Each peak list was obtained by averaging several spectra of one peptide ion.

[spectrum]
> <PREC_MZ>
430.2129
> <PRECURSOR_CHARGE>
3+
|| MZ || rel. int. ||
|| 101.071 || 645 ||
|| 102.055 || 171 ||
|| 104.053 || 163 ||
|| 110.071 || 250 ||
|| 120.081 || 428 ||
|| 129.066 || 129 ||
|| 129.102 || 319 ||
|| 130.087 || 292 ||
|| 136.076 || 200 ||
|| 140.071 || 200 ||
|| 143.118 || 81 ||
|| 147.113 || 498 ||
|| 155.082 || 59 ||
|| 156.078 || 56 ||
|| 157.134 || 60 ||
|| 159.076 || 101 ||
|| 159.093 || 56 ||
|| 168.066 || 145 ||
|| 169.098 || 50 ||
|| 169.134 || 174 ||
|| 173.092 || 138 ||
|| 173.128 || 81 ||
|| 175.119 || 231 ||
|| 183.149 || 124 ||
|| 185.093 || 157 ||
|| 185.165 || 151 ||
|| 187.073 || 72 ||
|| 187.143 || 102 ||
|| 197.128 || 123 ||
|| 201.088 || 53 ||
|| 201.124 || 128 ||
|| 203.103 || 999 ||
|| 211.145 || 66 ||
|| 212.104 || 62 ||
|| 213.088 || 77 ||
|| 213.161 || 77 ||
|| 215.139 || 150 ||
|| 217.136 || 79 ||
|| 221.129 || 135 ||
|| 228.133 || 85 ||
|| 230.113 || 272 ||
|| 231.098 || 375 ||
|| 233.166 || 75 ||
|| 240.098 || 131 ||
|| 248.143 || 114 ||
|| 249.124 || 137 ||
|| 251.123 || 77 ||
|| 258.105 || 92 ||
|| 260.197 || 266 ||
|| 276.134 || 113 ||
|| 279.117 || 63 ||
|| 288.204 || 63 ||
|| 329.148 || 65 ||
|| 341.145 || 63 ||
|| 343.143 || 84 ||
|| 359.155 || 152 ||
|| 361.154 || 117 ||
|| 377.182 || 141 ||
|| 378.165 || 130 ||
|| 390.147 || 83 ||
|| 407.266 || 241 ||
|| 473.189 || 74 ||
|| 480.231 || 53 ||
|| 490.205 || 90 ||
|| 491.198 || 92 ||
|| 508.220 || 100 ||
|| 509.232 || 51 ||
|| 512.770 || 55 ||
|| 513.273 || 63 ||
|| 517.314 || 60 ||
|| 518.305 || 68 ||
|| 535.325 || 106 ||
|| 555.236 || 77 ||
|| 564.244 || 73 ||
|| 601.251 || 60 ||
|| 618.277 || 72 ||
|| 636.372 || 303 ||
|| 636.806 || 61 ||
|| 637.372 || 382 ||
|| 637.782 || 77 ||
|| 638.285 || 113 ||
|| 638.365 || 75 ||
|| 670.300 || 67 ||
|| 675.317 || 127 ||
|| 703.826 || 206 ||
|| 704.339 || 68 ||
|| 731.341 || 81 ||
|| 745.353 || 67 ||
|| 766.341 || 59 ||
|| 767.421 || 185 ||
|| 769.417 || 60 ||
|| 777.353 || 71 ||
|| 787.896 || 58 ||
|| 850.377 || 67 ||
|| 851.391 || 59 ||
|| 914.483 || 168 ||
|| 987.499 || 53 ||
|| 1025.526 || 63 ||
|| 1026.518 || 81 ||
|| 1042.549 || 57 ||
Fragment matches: 147.113 (y1 +K); 260.197 (y2 +L); 407.266 (y3 +F); 535.325 (y4 +Q); 636.372 (y5 +T); 231.098 (b2 +TE); 359.155 (b3 +Q); 129.102 (y1-H2O); 130.087 (y1-NH3); 517.314 (y4-H2O); 213.088 (b2-H2O); 341.145 (b3-H2O); 203.103 (a2); 377.182 (int TQF); 101.071 (Q immonium); 102.055 (E immonium); 104.053 (M immonium); 120.081 (F immonium)
Putative peptide: TEQFM(ox)TQFLK
Est. probability: 99%
Modified residues: oxidation on M5 | Molecular formula: C58H89N13O18S | Backbone bonds with an ion: 7 of 9

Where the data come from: organism=Escherichia coli. Fragmented using HCD.